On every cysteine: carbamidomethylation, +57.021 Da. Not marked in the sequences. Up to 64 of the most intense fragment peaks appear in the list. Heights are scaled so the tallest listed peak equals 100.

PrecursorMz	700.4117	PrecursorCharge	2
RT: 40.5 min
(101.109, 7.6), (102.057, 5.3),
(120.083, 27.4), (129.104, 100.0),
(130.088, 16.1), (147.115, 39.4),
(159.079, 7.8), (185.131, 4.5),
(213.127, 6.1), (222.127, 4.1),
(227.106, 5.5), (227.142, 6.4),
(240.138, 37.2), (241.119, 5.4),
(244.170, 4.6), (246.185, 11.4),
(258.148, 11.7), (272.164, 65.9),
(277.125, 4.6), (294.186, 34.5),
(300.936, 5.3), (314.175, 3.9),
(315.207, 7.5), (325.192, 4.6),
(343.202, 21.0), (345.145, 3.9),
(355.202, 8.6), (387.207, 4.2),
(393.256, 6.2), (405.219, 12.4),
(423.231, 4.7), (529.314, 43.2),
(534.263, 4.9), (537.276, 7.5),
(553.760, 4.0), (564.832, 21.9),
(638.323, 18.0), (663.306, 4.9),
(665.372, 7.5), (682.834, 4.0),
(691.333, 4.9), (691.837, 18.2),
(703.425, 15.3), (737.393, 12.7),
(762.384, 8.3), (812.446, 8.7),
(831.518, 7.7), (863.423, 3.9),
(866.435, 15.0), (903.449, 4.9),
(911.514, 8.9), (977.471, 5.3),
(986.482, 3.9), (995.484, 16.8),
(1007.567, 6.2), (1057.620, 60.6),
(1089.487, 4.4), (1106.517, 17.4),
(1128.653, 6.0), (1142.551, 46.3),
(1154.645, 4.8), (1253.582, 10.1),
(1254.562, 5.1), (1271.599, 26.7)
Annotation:
* 147.115 = y1+
* 246.185 = y2+
* 393.256 = y3+
* 703.425 = y6+
* 831.518 = y7+
* 1057.620 = y9+
* 529.314 = y9++
* 1128.653 = y10+
* 564.832 = y10++
* 159.079 = b2+
* 272.164 = b3+
* 343.202 = b4+
* 1007.567 = b10+
* 1154.645 = b11+
* 129.104 = y1-H2O+
* 130.088 = y1-NH3+
* 325.192 = b4-H2O+
* 244.170 = a3+
* 315.207 = a4+
* 355.202 = int. PEK
* 665.372 = int. PEKPNV
* 101.109 = imm K
* 102.057 = imm E
* 120.083 = imm F
Leading candidate: TGLAPEKPNVFVK
Assignment confidence: 0.99
PTMs: none; Chemical formula: C65H106N16O18; Theoretical neutral mass: 1398.7871 Da; Error: +15.5 ppm; Cleavages seen: 8 of 12
Further peaks fit a co-eluting peptide: KEFEEVTNEFK/2 at m/z 700.35, with b2+ 258.148, y2+ 294.186, b3+ 405.219, y3+ 423.231, b4+ 534.263, y4+ 537.276, y5+ 638.323, b5+ 663.306, y6+ 737.393, b6+ 762.384, b7+ 863.423, y7+ 866.435, b8+ 977.471, y8+ 995.484, b9+ 1106.517, y9+ 1142.551, b10+ 1253.582, y10+ 1271.599

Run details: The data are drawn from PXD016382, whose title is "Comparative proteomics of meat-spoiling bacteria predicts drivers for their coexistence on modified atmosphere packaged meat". Sample details: material: bacterial cells; medium: meat simulation medium; time: exponential growth phase. Proteins were cut into peptides with trypsin. Fragment spectra were generated by HCD and measured on Q Exactive HF-X.